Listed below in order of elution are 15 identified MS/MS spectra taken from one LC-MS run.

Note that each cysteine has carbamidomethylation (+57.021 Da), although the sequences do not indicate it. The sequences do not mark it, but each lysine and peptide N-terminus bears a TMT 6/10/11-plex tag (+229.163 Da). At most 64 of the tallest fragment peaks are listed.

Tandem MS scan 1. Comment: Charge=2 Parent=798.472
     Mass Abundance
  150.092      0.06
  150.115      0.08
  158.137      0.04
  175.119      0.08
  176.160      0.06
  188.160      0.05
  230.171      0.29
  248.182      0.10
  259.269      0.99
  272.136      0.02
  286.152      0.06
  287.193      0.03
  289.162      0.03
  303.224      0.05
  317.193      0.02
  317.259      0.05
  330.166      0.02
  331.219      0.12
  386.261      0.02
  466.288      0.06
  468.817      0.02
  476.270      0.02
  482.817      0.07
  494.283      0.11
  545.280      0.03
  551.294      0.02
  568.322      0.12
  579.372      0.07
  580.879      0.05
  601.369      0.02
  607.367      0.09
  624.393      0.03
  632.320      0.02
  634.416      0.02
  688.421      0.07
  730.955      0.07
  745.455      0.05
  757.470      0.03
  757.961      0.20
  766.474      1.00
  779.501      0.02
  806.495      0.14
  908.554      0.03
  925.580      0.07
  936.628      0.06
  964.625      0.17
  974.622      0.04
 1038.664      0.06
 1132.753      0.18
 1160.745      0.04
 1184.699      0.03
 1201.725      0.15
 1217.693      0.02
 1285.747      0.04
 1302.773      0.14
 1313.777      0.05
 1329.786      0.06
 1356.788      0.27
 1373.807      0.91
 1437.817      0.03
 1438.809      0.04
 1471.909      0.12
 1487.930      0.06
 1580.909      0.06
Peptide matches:
* TYIKPVM(+15.99)NR 90%
Intensity explained: 41%; Residues whose order the peaks leave open: P5-V6
Matched peaks: 175.119 -> y1, 230.171 -> intact tag, 272.136 -> y2-17, 289.162 -> y2, 303.224 -> a1, 331.219 -> b1, 466.288 -> a2, 476.270 -> b2-18, 482.817 -> b4^2, 494.283 -> b2, 568.322 -> y5-64, 579.372 -> a3, 580.879 -> b6^2, 607.367 -> b3, 632.320 -> y5, 766.474 -> parent-64^2, 925.580 -> y6-64, 936.628 -> a4, 964.625 -> b4, 1038.664 -> y7-64, 1132.753 -> a6, 1160.745 -> b6, 1201.725 -> y8-64

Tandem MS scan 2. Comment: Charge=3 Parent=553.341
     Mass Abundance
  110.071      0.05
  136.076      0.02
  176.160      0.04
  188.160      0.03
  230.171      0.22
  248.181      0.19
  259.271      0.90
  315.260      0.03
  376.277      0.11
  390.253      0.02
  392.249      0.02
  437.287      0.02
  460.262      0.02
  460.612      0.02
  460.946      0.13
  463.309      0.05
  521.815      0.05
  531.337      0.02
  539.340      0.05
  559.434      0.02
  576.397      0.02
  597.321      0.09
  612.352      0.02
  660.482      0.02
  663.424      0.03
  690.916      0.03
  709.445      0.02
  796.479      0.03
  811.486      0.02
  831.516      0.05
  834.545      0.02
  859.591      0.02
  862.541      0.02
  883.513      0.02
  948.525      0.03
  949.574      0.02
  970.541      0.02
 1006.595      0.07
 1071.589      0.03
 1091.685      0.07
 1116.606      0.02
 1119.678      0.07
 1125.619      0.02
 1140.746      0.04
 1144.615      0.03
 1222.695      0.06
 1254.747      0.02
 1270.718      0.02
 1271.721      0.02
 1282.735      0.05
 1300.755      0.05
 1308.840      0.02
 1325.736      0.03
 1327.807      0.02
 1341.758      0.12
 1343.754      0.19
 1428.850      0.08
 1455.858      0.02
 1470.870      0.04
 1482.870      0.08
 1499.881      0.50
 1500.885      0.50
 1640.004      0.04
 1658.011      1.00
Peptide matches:
* KTSSSGLYK 90%
Intensity explained: 34%; Residues whose order the peaks leave open: none
Matched peaks: 136.076 -> imm. Y, 230.171 -> intact tag, 376.277 -> y1, 539.340 -> y2, 559.434 -> a1, 660.482 -> a2, 709.445 -> y4, 796.479 -> y5, 834.545 -> a4, 862.541 -> b4, 883.513 -> y6, 949.574 -> b5, 970.541 -> y7, 1006.595 -> b6, 1071.589 -> y8, 1091.685 -> a7, 1119.678 -> b7, 1254.747 -> a8, 1282.735 -> b8, 1658.011 -> parent

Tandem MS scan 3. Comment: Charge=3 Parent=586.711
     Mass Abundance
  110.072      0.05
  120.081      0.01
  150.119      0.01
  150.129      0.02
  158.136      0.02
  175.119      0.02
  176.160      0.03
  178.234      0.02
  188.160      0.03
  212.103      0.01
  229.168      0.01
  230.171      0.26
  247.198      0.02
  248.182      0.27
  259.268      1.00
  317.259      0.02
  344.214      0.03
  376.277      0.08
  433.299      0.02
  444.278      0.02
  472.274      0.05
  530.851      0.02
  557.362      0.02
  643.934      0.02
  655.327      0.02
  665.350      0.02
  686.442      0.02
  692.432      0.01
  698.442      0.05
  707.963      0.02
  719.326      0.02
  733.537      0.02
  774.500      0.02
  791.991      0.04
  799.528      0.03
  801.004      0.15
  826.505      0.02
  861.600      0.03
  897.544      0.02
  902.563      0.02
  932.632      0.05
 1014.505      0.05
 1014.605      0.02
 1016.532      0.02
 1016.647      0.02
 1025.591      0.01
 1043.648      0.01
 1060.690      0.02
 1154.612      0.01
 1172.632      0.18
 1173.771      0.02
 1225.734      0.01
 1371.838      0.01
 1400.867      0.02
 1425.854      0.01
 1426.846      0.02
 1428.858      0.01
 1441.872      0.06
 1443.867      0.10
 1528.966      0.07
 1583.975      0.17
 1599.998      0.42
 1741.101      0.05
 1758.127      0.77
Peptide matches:
* NQLIQAQKK 90%
Intensity explained: 32%; Residues whose order the peaks leave open: none
Matched peaks: 230.171 -> intact tag, 344.214 -> b1, 376.277 -> y1, 444.278 -> a2, 472.274 -> b2, 530.851 -> y5^2, 557.362 -> a3, 643.934 -> y7^2, 698.442 -> b4, 707.963 -> y8^2, 733.537 -> y2, 826.505 -> b5, 861.600 -> y3, 897.544 -> b6, 932.632 -> y4, 1025.591 -> b7, 1060.690 -> y5, 1173.771 -> y6, 1758.127 -> parent

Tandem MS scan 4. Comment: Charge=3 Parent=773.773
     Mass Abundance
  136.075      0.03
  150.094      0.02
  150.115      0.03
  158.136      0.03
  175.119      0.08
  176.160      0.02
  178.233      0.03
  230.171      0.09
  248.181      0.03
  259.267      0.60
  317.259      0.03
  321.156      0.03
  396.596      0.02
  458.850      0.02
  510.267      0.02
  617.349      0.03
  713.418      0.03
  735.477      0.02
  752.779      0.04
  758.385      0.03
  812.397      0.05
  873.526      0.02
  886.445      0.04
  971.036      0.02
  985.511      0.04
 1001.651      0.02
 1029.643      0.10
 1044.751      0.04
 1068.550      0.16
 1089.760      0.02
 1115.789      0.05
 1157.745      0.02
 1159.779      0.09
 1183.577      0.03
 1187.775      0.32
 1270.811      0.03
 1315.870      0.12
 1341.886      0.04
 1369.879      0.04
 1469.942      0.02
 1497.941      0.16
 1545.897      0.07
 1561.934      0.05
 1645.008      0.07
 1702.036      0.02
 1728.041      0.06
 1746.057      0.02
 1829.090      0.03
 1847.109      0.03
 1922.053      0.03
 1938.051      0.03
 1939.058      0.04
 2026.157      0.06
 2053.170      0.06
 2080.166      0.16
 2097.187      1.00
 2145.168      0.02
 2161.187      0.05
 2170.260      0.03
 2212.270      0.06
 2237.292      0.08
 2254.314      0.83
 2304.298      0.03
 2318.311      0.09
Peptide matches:
* KKQDM(+15.99)VQFTTAYR 90%
Intensity explained: 25%; Residues whose order the peaks leave open: K1-D4, F8-T9, T10-Y12
Matched peaks: 136.075 -> imm. Y, 175.119 -> y1, 230.171 -> intact tag, 321.156 -> y2-17, 510.267 -> y4, 758.385 -> y6, 886.445 -> y7, 985.511 -> y8, 1044.751 -> a3, 1068.550 -> y9-64, 1159.779 -> a4, 1183.577 -> y10-64, 1187.775 -> b4, 1270.811 -> b5-64, 1369.879 -> b6-64, 1497.941 -> b7-64, 1561.934 -> b7, 1645.008 -> b8-64, 1746.057 -> b9-64, 1847.109 -> b10-64

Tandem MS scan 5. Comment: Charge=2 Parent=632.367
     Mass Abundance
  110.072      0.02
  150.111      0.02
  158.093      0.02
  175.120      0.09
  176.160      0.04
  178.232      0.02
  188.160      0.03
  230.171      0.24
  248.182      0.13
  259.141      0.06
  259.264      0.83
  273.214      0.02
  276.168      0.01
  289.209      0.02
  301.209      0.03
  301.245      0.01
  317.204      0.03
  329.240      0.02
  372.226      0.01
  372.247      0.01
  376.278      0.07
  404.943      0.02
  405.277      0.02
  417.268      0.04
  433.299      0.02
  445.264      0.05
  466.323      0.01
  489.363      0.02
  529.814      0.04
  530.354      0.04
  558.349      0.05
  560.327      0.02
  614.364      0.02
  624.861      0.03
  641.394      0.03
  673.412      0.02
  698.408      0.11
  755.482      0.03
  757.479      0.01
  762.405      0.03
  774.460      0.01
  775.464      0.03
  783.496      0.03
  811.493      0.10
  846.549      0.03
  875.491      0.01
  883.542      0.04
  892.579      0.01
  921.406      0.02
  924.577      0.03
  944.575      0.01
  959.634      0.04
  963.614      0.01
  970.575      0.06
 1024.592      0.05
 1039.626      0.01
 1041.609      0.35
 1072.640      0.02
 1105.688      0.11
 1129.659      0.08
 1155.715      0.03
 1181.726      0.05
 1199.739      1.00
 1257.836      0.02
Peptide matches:
* SQLM(+15.99)GIITR 90%
Intensity explained: 23%; Residues whose order the peaks leave open: M4-G5
Matched peaks: 158.093 -> y1-17, 175.120 -> y1, 230.171 -> intact tag, 259.141 -> y2-17, 276.168 -> y2, 289.209 -> a1, 317.204 -> b1, 372.226 -> y3-17, 417.268 -> a2, 445.264 -> b2, 530.354 -> a3, 558.349 -> b3, 698.408 -> b5-64, 755.482 -> y7-64, 762.405 -> b5, 811.493 -> b6-64, 875.491 -> b6, 883.542 -> y8-64, 924.577 -> b7-64

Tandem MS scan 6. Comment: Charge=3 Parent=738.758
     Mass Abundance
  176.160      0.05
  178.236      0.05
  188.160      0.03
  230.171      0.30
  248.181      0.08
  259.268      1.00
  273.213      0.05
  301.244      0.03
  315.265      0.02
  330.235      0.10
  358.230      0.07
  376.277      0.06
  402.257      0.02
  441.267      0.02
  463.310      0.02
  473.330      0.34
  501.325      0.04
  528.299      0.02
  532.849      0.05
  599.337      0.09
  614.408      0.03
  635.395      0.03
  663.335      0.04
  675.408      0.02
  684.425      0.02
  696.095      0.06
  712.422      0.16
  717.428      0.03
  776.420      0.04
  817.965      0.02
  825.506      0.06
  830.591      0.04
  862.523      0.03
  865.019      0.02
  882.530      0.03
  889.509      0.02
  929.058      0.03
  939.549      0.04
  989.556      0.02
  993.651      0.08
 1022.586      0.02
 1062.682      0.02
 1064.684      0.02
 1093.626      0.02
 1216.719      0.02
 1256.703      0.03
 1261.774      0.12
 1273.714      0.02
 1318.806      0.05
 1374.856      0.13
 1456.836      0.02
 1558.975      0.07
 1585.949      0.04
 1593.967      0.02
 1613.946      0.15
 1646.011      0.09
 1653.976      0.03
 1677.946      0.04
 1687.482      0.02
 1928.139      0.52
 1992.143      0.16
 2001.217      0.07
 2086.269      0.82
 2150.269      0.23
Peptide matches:
* QM(+15.99)SAILGGM(+15.99)AYKPK 90%
Intensity explained: 34%; Residues whose order the peaks leave open: M2-A4, G7-M9
Matched peaks: 230.171 -> intact tag, 330.235 -> a1, 358.230 -> b1, 376.277 -> y1, 441.267 -> b2-64, 473.330 -> y2, 528.299 -> b3-64, 532.849 -> y5^2, 599.337 -> b4-64, 663.335 -> b4, 712.422 -> b5-64, 717.428 -> parent-64^3, 776.420 -> b5, 825.506 -> b6-64, 830.591 -> y3, 882.530 -> b7-64, 889.509 -> b6, 939.549 -> b8-64, 993.651 -> y4, 1064.684 -> y5, 1261.774 -> y8-64, 1374.856 -> y9-64, 1558.975 -> y11-64, 1646.011 -> y12-64, 1677.946 -> b12-64

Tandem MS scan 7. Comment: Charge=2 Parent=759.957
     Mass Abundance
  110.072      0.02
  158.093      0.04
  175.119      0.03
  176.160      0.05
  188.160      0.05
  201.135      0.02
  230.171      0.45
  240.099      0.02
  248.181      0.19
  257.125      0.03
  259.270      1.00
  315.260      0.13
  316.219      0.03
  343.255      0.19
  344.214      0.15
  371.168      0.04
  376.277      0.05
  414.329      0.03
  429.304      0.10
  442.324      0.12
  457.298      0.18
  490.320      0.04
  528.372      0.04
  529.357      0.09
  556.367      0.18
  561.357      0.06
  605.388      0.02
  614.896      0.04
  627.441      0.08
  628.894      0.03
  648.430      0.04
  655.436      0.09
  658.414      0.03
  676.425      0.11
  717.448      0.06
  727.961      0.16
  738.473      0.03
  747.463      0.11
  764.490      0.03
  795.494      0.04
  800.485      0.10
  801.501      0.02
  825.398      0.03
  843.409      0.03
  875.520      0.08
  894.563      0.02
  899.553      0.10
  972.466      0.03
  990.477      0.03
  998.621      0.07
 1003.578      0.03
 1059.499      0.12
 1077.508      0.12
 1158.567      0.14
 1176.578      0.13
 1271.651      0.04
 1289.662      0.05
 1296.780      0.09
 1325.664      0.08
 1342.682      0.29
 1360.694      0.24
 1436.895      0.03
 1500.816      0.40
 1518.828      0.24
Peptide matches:
* NIVVM(+15.99)GVANK 90%
Intensity explained: 30%; Residues whose order the peaks leave open: G6-V7
Matched peaks: 230.171 -> intact tag, 316.219 -> a1, 344.214 -> b1, 376.277 -> y1, 429.304 -> a2, 457.298 -> b2, 490.320 -> y2, 528.372 -> a3, 556.367 -> b3, 561.357 -> y3, 627.441 -> a4, 655.436 -> b4, 717.448 -> y5, 727.961 -> parent-64^2, 738.473 -> b5-64, 795.494 -> b6-64, 800.485 -> y6-64, 894.563 -> b7-64, 899.553 -> y7-64, 998.621 -> y8-64

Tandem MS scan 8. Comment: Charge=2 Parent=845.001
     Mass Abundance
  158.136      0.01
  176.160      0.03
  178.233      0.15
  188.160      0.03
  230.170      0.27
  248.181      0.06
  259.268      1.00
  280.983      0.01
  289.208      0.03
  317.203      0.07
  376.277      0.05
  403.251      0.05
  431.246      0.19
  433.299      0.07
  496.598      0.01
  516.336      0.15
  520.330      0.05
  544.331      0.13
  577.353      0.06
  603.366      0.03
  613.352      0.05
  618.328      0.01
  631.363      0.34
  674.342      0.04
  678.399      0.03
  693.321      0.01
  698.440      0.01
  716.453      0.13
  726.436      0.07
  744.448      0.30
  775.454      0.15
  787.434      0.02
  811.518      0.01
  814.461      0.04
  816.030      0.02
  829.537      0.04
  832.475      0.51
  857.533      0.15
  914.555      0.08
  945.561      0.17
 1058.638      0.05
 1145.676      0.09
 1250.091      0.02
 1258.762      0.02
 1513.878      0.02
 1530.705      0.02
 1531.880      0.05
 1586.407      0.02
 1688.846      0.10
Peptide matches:
* SNISLIGPTGSGK 99%
Intensity explained: 67%; Residues whose order the peaks leave open: none
Matched peaks: 230.170 -> intact tag, 289.208 -> a1, 317.203 -> b1, 376.277 -> y1, 403.251 -> a2, 431.246 -> b2, 433.299 -> y2, 516.336 -> a3, 520.330 -> y3, 544.331 -> b3, 577.353 -> y4, 603.366 -> a4, 613.352 -> b4-18, 631.363 -> b4, 678.399 -> y5, 716.453 -> a5, 726.436 -> b5-18, 744.448 -> b5, 775.454 -> y6, 814.461 -> y7-18, 829.537 -> a6, 832.475 -> y7, 857.533 -> b6, 914.555 -> b7, 945.561 -> y8, 1058.638 -> y9, 1145.676 -> y10, 1258.762 -> y11

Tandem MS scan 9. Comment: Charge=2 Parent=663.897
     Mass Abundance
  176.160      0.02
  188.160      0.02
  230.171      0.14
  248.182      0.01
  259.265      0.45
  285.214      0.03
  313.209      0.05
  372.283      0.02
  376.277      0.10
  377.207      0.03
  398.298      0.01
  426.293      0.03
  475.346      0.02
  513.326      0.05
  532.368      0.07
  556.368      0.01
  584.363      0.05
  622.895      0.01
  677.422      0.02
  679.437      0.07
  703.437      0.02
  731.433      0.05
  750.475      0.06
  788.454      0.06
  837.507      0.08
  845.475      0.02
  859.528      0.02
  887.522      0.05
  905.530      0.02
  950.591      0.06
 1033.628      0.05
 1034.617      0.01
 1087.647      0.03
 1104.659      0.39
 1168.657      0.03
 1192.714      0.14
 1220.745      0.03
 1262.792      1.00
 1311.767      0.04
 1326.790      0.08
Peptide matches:
* M(+15.99)LSAFGVK 90%
Intensity explained: 29%; Residues whose order the peaks leave open: none
Matched peaks: 230.171 -> intact tag, 376.277 -> y1, 377.207 -> b1, 426.293 -> b2-64, 475.346 -> y2, 513.326 -> b3-64, 532.368 -> y3, 584.363 -> b4-64, 679.437 -> y4, 731.433 -> b5-64, 750.475 -> y5, 788.454 -> b6-64, 837.507 -> y6, 887.522 -> b7-64, 950.591 -> y7, 1326.790 -> parent

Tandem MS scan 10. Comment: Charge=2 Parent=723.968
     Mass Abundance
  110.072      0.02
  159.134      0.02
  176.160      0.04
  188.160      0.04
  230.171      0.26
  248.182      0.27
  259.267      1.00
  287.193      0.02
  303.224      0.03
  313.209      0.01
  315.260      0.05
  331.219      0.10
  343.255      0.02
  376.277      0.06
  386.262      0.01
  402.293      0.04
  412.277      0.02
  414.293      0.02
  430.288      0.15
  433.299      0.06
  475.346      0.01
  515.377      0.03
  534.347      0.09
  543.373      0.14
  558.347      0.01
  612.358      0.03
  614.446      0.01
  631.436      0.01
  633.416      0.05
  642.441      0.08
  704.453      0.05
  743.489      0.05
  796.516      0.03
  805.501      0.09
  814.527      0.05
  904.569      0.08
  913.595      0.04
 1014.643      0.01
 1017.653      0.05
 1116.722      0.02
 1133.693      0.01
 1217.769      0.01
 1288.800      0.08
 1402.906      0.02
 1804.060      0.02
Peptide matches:
* TVIVTAVTGK 99%
Intensity explained: 48%; Residues whose order the peaks leave open: none
Matched peaks: 230.171 -> intact tag, 303.224 -> a1, 331.219 -> b1, 376.277 -> y1, 402.293 -> a2, 412.277 -> b2-18, 430.288 -> b2, 433.299 -> y2, 515.377 -> a3, 534.347 -> y3, 543.373 -> b3, 614.446 -> a4, 633.416 -> y4, 642.441 -> b4, 704.453 -> y5, 743.489 -> b5, 796.516 -> b6-18, 805.501 -> y6, 814.527 -> b6, 904.569 -> y7, 913.595 -> b7, 1014.643 -> b8, 1017.653 -> y8, 1116.722 -> y9

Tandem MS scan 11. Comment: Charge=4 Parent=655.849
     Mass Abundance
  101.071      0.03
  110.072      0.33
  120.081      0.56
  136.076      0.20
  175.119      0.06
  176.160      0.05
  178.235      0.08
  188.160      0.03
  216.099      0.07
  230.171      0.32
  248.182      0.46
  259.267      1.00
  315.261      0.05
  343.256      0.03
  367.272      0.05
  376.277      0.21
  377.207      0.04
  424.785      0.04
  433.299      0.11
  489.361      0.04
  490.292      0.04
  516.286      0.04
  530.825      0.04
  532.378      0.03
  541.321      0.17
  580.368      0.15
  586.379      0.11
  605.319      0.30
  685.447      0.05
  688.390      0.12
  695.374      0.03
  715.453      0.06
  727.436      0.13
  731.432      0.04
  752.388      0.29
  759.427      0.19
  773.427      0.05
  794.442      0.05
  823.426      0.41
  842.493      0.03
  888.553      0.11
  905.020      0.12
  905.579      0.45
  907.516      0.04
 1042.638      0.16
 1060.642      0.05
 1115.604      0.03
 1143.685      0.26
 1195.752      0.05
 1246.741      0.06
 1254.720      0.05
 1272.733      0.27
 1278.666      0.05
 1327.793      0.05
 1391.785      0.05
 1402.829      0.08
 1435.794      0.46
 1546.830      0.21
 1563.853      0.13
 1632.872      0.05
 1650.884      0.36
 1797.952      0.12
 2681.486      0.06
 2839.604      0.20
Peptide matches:
* M(+15.99)LDFAFSQYETHPLYKR 99%
Intensity explained: 61%; Residues whose order the peaks leave open: P13-Y15
Matched peaks: 101.071 -> imm. Q, 110.072 -> imm. H, 120.081 -> imm. F, 136.076 -> imm. Y, 175.119 -> y1, 216.099 -> int SQ, 230.171 -> intact tag, 377.207 -> b1, 490.292 -> b2, 532.378 -> y2, 541.321 -> b3-64, 605.319 -> b3, 688.390 -> b4-64, 752.388 -> b4, 759.427 -> b5-64, 773.427 -> y10-18^2, 823.426 -> b5, 888.553 -> y5-17, 905.579 -> y5, 1042.638 -> y6, 1143.685 -> y7, 1254.720 -> y8-18, 1272.733 -> y8, 1435.794 -> y9, 1546.830 -> y10-17, 1563.853 -> y10, 1632.872 -> y11-18, 1650.884 -> y11, 1797.952 -> y12

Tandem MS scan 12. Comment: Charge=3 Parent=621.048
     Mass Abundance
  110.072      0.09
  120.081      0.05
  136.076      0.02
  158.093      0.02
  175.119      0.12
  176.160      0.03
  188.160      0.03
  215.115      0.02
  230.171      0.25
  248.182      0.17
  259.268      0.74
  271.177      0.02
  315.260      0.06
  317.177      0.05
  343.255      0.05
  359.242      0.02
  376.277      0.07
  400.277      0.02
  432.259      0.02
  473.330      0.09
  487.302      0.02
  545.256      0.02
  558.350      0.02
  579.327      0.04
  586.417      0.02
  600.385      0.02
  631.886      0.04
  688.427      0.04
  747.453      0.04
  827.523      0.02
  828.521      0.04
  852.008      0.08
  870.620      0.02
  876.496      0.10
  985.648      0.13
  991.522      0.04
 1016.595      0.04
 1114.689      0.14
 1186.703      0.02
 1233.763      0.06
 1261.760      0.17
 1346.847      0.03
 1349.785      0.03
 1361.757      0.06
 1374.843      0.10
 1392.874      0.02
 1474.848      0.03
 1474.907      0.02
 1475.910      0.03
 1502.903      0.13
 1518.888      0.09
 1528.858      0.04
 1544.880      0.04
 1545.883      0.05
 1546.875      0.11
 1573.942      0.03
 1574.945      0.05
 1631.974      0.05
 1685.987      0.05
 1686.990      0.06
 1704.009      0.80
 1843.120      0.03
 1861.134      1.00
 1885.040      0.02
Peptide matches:
* IGLKDEFLQAIR 99%
Intensity explained: 48%; Residues whose order the peaks leave open: L3-K4
Matched peaks: 120.081 -> imm. F, 158.093 -> y1-17, 175.119 -> y1, 230.171 -> intact tag, 271.177 -> y2-17, 315.260 -> a1, 343.255 -> b1, 359.242 -> y3, 400.277 -> b2, 487.302 -> y4, 600.385 -> y5, 747.453 -> y6, 870.620 -> b4, 876.496 -> y7, 985.648 -> b5, 991.522 -> y8, 1114.689 -> b6, 1233.763 -> a7, 1261.760 -> b7, 1346.847 -> a8, 1374.843 -> b8, 1474.907 -> a9, 1475.910 -> a9 13C, 1502.903 -> b9, 1518.888 -> y11, 1573.942 -> b10, 1574.945 -> b10 13C, 1861.134 -> parent

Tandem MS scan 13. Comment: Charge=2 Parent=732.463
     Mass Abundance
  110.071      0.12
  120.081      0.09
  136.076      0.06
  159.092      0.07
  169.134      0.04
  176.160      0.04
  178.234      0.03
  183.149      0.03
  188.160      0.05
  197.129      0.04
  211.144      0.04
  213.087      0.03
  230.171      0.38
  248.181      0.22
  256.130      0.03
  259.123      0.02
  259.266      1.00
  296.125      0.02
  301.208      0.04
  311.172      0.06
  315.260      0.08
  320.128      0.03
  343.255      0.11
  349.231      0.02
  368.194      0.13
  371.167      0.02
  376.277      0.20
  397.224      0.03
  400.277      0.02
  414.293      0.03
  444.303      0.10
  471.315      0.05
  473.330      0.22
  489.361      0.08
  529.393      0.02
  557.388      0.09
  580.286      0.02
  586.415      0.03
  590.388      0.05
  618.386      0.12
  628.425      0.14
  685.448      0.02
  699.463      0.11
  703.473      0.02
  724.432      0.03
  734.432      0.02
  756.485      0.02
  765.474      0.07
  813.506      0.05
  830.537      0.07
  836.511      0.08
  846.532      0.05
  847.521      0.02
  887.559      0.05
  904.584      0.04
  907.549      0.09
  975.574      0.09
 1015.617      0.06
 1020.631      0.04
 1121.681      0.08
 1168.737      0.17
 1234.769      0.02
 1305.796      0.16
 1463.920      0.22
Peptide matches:
* LTLAAFELK 99%
Intensity explained: 38%; Residues whose order the peaks leave open: none
Matched peaks: 120.081 -> imm. F, 230.171 -> intact tag, 315.260 -> a1, 343.255 -> b1, 376.277 -> y1, 444.303 -> b2, 489.361 -> y2, 529.393 -> a3, 557.388 -> b3, 628.425 -> b4, 699.463 -> b5, 765.474 -> y4, 836.511 -> y5, 846.532 -> b6, 907.549 -> y6, 975.574 -> b7, 1020.631 -> y7, 1121.681 -> y8, 1463.920 -> parent

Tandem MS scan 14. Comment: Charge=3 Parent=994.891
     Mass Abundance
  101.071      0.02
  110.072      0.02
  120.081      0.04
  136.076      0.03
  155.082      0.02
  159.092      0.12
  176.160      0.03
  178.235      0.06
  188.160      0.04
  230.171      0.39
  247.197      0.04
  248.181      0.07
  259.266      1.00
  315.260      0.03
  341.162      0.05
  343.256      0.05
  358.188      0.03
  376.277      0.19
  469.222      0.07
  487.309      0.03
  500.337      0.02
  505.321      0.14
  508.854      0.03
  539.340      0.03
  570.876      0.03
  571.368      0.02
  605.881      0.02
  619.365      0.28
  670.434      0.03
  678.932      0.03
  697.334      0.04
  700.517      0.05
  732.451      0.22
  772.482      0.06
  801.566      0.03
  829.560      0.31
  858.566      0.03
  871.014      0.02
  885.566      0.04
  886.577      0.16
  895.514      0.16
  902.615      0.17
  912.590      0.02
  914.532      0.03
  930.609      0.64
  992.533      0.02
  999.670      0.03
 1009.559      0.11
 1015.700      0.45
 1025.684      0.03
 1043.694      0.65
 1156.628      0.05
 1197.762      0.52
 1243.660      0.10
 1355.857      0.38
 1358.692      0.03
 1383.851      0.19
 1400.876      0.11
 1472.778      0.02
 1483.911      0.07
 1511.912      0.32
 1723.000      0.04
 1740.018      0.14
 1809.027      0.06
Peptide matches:
* IKETLPGWQLDSFNYLNEK 99%
Intensity explained: 76%; Residues whose order the peaks leave open: none
Matched peaks: 101.071 -> imm. Q, 120.081 -> imm. F, 136.076 -> imm. Y, 155.082 -> int PG, 159.092 -> imm. W, 230.171 -> intact tag, 315.260 -> a1, 341.162 -> int PGW, 343.256 -> b1, 376.277 -> y1, 469.222 -> int PGWQ, 487.309 -> y2-18, 505.321 -> y2, 570.876 -> b6^2, 619.365 -> y3, 697.334 -> int PGWQLD, 700.517 -> b2, 732.451 -> y4, 801.566 -> a3, 829.560 -> b3, 895.514 -> y5, 902.615 -> a4, 912.590 -> b4-18, 930.609 -> b4, 992.533 -> y6-17, 1009.559 -> y6, 1015.700 -> a5, 1025.684 -> b5-18, 1043.694 -> b5, 1156.628 -> y7, 1197.762 -> b7, 1243.660 -> y8, 1355.857 -> a8, 1358.692 -> y9, 1383.851 -> b8, 1483.911 -> a9, 1511.912 -> b9, 1723.000 -> b11-17, 1740.018 -> b11

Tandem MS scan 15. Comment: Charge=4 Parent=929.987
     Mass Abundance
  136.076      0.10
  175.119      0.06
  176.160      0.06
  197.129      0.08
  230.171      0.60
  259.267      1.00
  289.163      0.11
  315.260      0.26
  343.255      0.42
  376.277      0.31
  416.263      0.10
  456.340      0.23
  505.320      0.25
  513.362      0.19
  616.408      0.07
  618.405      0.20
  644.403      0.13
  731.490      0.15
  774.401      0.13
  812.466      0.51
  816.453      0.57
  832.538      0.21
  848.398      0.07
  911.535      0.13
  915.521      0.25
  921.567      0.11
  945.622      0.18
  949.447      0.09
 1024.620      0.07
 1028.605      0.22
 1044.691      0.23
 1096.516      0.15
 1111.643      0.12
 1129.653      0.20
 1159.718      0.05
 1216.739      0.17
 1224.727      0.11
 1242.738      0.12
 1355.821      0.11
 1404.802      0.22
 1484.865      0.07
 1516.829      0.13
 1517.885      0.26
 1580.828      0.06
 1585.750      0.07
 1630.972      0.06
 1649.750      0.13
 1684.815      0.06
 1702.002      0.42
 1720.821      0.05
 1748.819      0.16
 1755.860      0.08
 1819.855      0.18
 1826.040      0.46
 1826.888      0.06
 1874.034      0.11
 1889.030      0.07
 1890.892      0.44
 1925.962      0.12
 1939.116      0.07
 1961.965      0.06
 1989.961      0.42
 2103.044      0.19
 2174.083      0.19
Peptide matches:
* SQSSNDTFPTAM(+15.99)HVAAVLAVYEQLVPALDQLR 90%
Intensity explained: 33%; Residues whose order the peaks leave open: S1-D6, P9-H13, V20-Q23, P26-D29, Q30-L31
Matched peaks: 136.076 -> imm. Y, 175.119 -> y1, 230.171 -> intact tag, 416.263 -> y3, 812.466 -> y7, 848.398 -> b6, 911.535 -> y8, 949.447 -> b7, 1024.620 -> y9, 1096.516 -> b8, 1585.750 -> b13-64, 1649.750 -> b13, 1684.815 -> b14-64, 1720.821 -> a14, 1748.819 -> b14, 1755.860 -> b15-64, 1819.855 -> b15, 1826.888 -> b16-64, 1890.892 -> b16, 1925.962 -> b17-64, 1961.965 -> a17, 1989.961 -> b17, 2103.044 -> b18, 2174.083 -> b19

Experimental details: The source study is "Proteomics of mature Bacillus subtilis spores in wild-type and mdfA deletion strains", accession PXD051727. Species of origin: Bacillus subtilis PY79. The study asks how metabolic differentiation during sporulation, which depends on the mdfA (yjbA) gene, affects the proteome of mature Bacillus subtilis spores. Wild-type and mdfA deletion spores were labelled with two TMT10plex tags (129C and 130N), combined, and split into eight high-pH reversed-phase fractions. The sample: strain: PY79; material: mature spores; extract: high pH reversed-phase peptide fraction; fraction: 7. Protease for the digest: trypsin. The measurements were made on Orbitrap Fusion.